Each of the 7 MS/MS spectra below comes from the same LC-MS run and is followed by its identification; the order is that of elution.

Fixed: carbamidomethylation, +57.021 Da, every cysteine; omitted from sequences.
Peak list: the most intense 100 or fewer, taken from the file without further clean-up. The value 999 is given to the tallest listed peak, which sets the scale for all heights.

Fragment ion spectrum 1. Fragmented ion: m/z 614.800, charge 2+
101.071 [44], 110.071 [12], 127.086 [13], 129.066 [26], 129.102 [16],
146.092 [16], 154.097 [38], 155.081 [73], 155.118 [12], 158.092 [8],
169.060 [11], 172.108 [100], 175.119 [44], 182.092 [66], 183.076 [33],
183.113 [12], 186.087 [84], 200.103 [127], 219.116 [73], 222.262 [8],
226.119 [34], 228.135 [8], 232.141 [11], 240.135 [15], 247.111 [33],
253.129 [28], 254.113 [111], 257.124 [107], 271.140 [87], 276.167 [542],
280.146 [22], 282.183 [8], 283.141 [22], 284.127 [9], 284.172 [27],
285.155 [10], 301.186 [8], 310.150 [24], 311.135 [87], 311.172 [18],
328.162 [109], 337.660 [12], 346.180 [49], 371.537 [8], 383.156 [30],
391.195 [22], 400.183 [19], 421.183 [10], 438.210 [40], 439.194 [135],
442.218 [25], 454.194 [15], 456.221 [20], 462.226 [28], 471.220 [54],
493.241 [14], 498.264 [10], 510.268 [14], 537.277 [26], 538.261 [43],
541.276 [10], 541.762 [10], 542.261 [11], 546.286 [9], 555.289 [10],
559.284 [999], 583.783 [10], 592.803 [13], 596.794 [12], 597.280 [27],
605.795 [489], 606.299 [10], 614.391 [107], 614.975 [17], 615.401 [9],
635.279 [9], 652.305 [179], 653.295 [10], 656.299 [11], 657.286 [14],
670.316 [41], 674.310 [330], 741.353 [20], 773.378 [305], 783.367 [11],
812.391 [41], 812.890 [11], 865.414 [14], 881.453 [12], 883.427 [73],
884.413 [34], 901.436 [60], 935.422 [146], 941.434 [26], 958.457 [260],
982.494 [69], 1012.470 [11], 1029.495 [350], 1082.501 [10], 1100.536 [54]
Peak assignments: 101.071 is a1; 129.066 is AG internal; 158.092 is y1-NH3; 172.108 is a2; 175.119 is y1; 182.092 is b2-H2O; 183.076 is b2-NH3; 186.087 is GQ internal; 200.103 is b2; 228.135 is QV internal; 253.129 is b3-H2O; 254.113 is b3-NH3; 257.124 is AGQ internal; 271.140 is b3; 276.167 is y2; 284.127 is DPA internal; 285.155 is GQV internal; 310.150 is b4-H2O; 311.135 is b4-NH3; 328.162 is b4; 337.660 is y6^2; 391.195 is y3; 400.183 is GQVD internal; 438.210 is b5-H2O; 439.194 is b5-NH3; 442.218 is y8-H2O^2; 456.221 is b5; 462.226 is y4; 471.220 is y9-NH3^2; 537.277 is b6-H2O; 538.261 is b6-NH3; 541.276 is y5-H2O; 541.762 is y11-H2O^2; 542.261 is y5-NH3; 555.289 is b6; 559.284 is y5; 605.795 is parent-H2O^2; 606.299 is parent-H2O^2 iso1; 652.305 is b7-H2O; 653.295 is b7-NH3; 656.299 is y6-H2O; 657.286 is y6-NH3; 670.316 is b7; 674.310 is y6; 773.378 is y7; 883.427 is y8-H2O; 884.413 is y8-NH3; 901.436 is y8; 935.422 is b10-H2O; 941.434 is y9-NH3; 958.457 is y9; 1012.470 is y10-NH3; 1029.495 is y10; 1100.536 is y11
Peptide matches: {"QAAGQVDPADTR": "confident, 99%"}
Modified residues: none
Matched intensity: 84%

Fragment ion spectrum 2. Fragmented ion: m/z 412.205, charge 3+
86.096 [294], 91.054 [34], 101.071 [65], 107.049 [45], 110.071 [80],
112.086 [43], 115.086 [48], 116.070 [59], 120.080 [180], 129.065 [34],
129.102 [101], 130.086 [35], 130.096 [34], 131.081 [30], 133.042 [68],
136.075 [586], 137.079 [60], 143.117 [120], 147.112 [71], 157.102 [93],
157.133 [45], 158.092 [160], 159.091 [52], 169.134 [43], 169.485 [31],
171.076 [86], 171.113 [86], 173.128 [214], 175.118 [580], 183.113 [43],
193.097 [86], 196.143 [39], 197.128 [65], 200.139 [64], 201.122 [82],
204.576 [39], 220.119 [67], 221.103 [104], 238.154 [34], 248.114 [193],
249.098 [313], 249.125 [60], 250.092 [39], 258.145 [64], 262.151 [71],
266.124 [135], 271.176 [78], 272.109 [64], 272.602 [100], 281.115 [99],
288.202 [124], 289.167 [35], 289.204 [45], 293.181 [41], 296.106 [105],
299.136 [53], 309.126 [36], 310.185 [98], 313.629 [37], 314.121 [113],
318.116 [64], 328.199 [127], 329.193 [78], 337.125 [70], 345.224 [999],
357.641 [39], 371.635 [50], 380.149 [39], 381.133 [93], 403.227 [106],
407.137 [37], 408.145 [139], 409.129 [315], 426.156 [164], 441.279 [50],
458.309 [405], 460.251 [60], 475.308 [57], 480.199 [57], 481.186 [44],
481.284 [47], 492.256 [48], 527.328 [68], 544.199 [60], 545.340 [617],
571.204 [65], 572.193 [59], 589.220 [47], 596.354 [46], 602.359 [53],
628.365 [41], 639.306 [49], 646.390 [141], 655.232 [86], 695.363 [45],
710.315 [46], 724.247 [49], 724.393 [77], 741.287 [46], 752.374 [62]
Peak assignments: 86.096 is L/I immonium; 101.071 is a1; 110.071 is H immonium; 112.086 is R-NH3 immonium; 133.042 is C(cam) immonium; 136.075 is Y immonium; 137.079 is Y immonium iso1; 143.117 is LG-CO internal; 158.092 is y1-NH3; 171.113 is LG internal; 173.128 is SL-CO internal; 175.118 is y1; 183.113 is SL-H2O internal; 201.122 is SL internal; 204.576 is b3-H2O^2; 248.114 is b2-H2O; 249.098 is b2-NH3; 258.145 is SLG internal; 266.124 is b2; 271.176 is y2-NH3; 288.202 is y2; 289.204 is y2 iso1; 328.199 is y3-NH3; 337.125 is b5-NH3^2; 345.224 is y3; 380.149 is b6-H2O^2; 408.145 is b3-H2O; 409.129 is b3-NH3; 426.156 is b3; 441.279 is y4-NH3; 458.309 is y4; 527.328 is y5-H2O; 545.340 is y5; 571.204 is b4-H2O; 572.193 is b4-NH3; 589.220 is b4; 646.390 is y6
Peptide matches: {"QHCYTSLGLR": "confident, 99%"}
Modified residues: only the fixed ones
Matched intensity: 64%

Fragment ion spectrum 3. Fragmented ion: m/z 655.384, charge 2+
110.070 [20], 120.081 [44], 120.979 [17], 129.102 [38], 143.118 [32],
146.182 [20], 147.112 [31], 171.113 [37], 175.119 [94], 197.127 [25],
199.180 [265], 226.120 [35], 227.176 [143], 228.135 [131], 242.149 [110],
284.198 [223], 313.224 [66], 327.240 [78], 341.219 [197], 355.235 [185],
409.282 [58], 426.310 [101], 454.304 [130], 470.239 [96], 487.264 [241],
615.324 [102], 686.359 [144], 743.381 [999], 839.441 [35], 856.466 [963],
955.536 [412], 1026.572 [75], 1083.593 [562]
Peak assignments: 143.118 is LG-CO internal; 171.113 is LG internal; 175.119 is y1; 199.180 is a2; 226.120 is QP internal; 227.176 is b2; 228.135 is GAV internal; 242.149 is LGA internal; 284.198 is b3; 327.240 is a4; 341.219 is LGAV internal; 355.235 is b4; 426.310 is a5; 454.304 is b5; 470.239 is y4-NH3; 487.264 is y4; 615.324 is y5; 686.359 is y6; 743.381 is y7; 839.441 is y8-NH3; 856.466 is y8; 955.536 is y9; 1026.572 is y10; 1083.593 is y11
Peptide matches: {"LLGAVIGAQPQSR": "confident, 99%"}
Modified residues: none
Matched intensity: 94%

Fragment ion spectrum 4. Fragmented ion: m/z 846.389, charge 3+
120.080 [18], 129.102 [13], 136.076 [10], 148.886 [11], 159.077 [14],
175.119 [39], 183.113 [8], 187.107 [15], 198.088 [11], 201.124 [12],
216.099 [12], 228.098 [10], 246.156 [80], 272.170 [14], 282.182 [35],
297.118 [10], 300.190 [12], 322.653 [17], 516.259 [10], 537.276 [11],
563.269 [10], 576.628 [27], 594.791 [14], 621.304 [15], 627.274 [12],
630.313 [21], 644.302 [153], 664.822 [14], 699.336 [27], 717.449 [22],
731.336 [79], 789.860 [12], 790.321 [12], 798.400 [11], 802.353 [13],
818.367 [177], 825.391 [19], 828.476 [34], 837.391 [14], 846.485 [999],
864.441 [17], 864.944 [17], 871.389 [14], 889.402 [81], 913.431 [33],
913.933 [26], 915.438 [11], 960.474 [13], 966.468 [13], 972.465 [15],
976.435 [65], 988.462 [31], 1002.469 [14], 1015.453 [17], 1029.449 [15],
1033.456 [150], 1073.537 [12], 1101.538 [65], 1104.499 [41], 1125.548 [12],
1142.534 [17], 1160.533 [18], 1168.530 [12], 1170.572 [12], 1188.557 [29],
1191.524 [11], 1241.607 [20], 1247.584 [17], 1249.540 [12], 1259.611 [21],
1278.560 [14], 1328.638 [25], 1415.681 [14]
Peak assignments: 136.076 is Y immonium; 159.077 is SA internal; 175.119 is y1; 183.113 is SL-H2O internal; 187.107 is b2; 198.088 is SAG-H2O internal; 201.124 is SL internal; 216.099 is SAG internal; 246.156 is y2; 282.182 is b3-H2O; 300.190 is b3; 322.653 is y6^2; 594.791 is b10^2; 621.304 is b11-H2O^2; 627.274 is y6-NH3; 630.313 is b11^2; 644.302 is y6; 664.822 is b12-H2O^2; 731.336 is y7; 818.367 is y8; 825.391 is b7; 871.389 is y9-H2O; 889.402 is y9; 976.435 is y10; 988.462 is b8; 1015.453 is y11-H2O; 1033.456 is y11; 1101.538 is b9; 1104.499 is y12; 1170.572 is b10-H2O; 1188.557 is b10; 1191.524 is y13; 1241.607 is b11-H2O; 1259.611 is b11; 1278.560 is y14; 1328.638 is b12-H2O; 1415.681 is b13-H2O
Peptide matches: {"VSLVECHYLSASSAGSASSPGEDAR": "confident, 99%"}
Modified residues: only the fixed ones
Matched intensity: 47%

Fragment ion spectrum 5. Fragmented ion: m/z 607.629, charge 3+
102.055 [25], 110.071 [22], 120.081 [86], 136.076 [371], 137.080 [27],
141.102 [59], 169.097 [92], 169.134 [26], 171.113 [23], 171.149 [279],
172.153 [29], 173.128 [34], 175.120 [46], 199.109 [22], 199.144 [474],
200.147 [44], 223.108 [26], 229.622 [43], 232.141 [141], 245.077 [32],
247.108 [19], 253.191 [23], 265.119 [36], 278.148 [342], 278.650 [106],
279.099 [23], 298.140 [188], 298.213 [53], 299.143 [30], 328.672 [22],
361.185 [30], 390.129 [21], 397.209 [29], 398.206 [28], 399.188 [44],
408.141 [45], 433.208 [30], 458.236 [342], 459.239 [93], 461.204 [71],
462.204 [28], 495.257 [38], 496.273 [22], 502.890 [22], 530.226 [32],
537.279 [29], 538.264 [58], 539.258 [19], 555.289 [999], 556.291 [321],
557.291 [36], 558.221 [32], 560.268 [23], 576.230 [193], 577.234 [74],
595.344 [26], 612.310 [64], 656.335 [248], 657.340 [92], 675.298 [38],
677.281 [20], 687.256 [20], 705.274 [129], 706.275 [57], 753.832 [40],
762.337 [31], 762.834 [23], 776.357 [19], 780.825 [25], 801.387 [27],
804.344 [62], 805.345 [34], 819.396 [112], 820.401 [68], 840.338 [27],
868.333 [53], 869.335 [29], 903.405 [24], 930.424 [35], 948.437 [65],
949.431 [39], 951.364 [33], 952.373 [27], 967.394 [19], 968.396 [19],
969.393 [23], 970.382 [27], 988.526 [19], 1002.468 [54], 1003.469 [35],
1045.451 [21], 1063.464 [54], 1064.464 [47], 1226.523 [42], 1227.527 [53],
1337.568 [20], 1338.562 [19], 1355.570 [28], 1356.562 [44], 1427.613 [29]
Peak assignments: 102.055 is E immonium; 136.076 is Y immonium; 137.080 is Y immonium iso1; 141.102 is PA-CO internal; 169.097 is PA internal; 171.113 is TP-CO internal; 171.149 is a2; 172.153 is a2 iso1; 175.120 is y1; 199.109 is TP internal; 199.144 is b2; 200.147 is b2 iso1; 229.622 is y4^2; 232.141 is y2; 245.077 is DE internal; 247.108 is YT-H2O internal; 265.119 is YT internal; 278.148 is y5^2; 278.650 is y5^2 iso1; 279.099 is YD internal; 298.140 is PAE internal; 298.213 is b3; 299.143 is PAE internal iso1; 328.672 is y6^2; 361.185 is y3; 390.129 is EYD-H2O internal; 397.209 is VPAE internal; 408.141 is EYD internal; 458.236 is y4; 459.239 is y4 iso1; 461.204 is PAEY internal; 462.204 is PAEY internal iso1; 537.279 is y5-H2O; 538.264 is y5-NH3; 555.289 is y5; 556.291 is y5 iso1; 557.291 is y5 iso2; 576.230 is PAEYD internal; 577.234 is PAEYD internal iso1; 595.344 is b6; 656.335 is y6; 657.340 is y6 iso1; 705.274 is PAEYDE internal; 706.275 is PAEYDE internal iso1; 753.832 is y13-NH3^2; 762.337 is y13^2; 762.834 is y13^2 iso1; 801.387 is y7-H2O; 819.396 is y7; 820.401 is y7 iso1; 930.424 is y8-H2O; 948.437 is y8; 1002.468 is b9; 1003.469 is b9 iso1; 1045.451 is y9-H2O; 1063.464 is y9; 1064.464 is y9 iso1; 1226.523 is y10; 1227.527 is y10 iso1; 1337.568 is y11-H2O; 1338.562 is y11-H2O iso1; 1355.570 is y11; 1356.562 is y11 iso1
Peptide matches: {"VVVPAEYDEYTPPEGR": "confident, 99%"}
Modified residues: none
Matched intensity: 84%

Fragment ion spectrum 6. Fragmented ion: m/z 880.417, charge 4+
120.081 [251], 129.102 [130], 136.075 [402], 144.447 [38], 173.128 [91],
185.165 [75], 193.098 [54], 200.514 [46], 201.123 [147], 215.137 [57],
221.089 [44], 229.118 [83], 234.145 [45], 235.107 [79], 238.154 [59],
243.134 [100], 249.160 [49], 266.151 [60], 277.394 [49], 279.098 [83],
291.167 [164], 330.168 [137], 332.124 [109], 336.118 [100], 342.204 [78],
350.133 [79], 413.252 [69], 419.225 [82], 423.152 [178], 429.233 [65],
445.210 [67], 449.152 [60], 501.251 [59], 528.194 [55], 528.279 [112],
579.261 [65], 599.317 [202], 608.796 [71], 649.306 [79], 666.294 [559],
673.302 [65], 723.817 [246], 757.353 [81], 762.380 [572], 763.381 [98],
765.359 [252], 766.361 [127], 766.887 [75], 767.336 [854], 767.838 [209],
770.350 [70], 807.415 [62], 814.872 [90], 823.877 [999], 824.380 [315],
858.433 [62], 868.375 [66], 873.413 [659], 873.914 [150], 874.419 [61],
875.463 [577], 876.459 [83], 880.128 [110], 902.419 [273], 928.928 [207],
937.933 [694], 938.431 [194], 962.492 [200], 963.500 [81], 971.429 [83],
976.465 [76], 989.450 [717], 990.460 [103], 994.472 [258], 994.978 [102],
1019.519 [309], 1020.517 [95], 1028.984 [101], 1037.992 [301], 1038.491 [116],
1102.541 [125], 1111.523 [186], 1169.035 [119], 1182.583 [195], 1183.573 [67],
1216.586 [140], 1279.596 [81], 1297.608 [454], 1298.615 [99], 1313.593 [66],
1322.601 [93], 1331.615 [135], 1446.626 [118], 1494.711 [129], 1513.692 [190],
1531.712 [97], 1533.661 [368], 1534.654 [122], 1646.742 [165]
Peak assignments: 120.081 is F immonium; 129.102 is y1-H2O; 136.075 is Y immonium; 173.128 is IS-CO internal; 201.123 is IS internal; 215.137 is LE-CO internal; 229.118 is EV internal; 234.145 is y2; 235.107 is AY internal; 243.134 is LE internal; 279.098 is YD internal; 291.167 is y3; 330.168 is SLE internal; 336.118 is GYD internal; 342.204 is LEV internal; 350.133 is DAY internal; 413.252 is b4; 419.225 is y5; 423.152 is SGYD internal; 429.233 is b8-H2O^2; 528.279 is b5; 579.261 is y6; 599.317 is b6; 608.796 is y12^2; 649.306 is b12^2; 666.294 is y7; 723.817 is y14^2; 757.353 is b14-H2O^2; 762.380 is b7; 763.381 is b7 iso1; 765.359 is y8; 766.361 is y8 iso1; 767.336 is y15^2; 767.838 is y15^2 iso1; 814.872 is y16-H2O^2; 823.877 is y16^2; 824.380 is y16^2 iso1; 858.433 is b8-NH3; 873.413 is y17^2; 873.914 is y17^2 iso1; 874.419 is y17^2 iso2; 875.463 is b8; 876.459 is b8 iso1; 902.419 is y9; 928.928 is y18-H2O^2; 937.933 is y18^2; 938.431 is y18^2 iso1; 962.492 is b9; 963.500 is b9 iso1; 971.429 is y10-H2O; 989.450 is y10; 990.460 is y10 iso1; 994.472 is y19^2; 994.978 is y19^2 iso1; 1019.519 is b10; 1020.517 is b10 iso1; 1028.984 is y20-H2O^2; 1037.992 is y20^2; 1038.491 is y20^2 iso1; 1102.541 is y11; 1111.523 is y21^2; 1169.035 is y22^2; 1182.583 is b11; 1216.586 is y12; 1279.596 is b12-H2O; 1297.608 is b12; 1298.615 is b12 iso1; 1313.593 is y13-H2O; 1322.601 is y25^2; 1331.615 is y13; 1446.626 is y14; 1513.692 is b14-H2O; 1531.712 is b14; 1533.661 is y15; 1534.654 is y15 iso1; 1646.742 is y16
Peptide matches: {"KANVDAYISGYDFSLEVISDDNISHVSCGAGSK": "confident, 99%"}
Modified residues: only the fixed ones
Matched intensity: 91%

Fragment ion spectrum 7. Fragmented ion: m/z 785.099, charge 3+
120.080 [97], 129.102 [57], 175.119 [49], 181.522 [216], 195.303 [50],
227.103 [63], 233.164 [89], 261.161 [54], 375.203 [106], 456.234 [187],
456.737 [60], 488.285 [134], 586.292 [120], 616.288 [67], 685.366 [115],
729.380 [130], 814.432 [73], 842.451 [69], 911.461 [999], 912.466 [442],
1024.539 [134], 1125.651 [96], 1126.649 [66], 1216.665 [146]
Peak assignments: 120.080 is F immonium; 175.119 is y1; 227.103 is PE internal; 233.164 is a2; 261.161 is b2; 375.203 is b3; 456.234 is y8^2; 456.737 is y8^2 iso1; 488.285 is b4; 586.292 is y5; 685.366 is y6; 911.461 is y8; 912.466 is y8 iso1; 1024.539 is y9; 1216.665 is b10
Peptide matches: {"FLNLIKPVMCILPEVQAPDR": "fairly confident, 90%"}
Modified residues: only the fixed ones
Matched intensity: 77%

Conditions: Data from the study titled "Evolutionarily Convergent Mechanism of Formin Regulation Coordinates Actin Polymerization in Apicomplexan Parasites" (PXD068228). Taxonomy: Toxoplasma gondii ME49. Sample details: strain: ME49; extract: in-gel tryptic digest. Enzyme: trypsin. Recorded on Orbitrap Eclipse.